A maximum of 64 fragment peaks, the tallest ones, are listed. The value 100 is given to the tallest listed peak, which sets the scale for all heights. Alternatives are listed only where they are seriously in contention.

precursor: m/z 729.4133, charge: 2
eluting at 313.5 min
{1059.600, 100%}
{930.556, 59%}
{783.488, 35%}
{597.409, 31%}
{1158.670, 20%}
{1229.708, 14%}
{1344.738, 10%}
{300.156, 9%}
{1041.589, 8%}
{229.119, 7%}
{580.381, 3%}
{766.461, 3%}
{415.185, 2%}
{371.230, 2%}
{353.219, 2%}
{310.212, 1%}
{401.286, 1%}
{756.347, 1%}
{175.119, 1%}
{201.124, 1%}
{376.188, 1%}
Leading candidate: LDAVEFWPVLLR
Confidence: firm, 99%
Cleavages seen: 9 of 11; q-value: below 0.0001; Protein match: HEAT repeat-containing protein (BN1205_037700, A0A0F7V611); Residues the ladder does not order: P8-V9
Assigned peaks:
mz,ion
175.119,y1
201.124,a2
229.119,b2
300.156,b3
310.212,int. PVL
376.188,int. VEF
401.286,y3
415.185,int. DAVE
580.381,y5-NH3
597.409,y5
766.461,y6-NH3
783.488,y6
930.556,y7
1041.589,y8-H2O
1059.600,y8
1158.670,y9
1229.708,y10
1344.738,y11

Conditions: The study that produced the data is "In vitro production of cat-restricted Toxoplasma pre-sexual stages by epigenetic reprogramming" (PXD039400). The study's record names Homo sapiens and Toxoplasma gondii RH. Experimental condition: strain: RH AP2XII-1 mAID / AP2XI-2 mAID; material: infected human foreskin fibroblast cells; genotype: AP2XII-1 and AP2XI-2 conditional double knockdown (auxin-inducible degron); treatment: indole-3-acetic acid (AP2 depletion); time: 48 h; medium: DMEM with 10% fetal bovine serum. Proteins were proteolysed with trypsin. Data were collected on Q Exactive HF.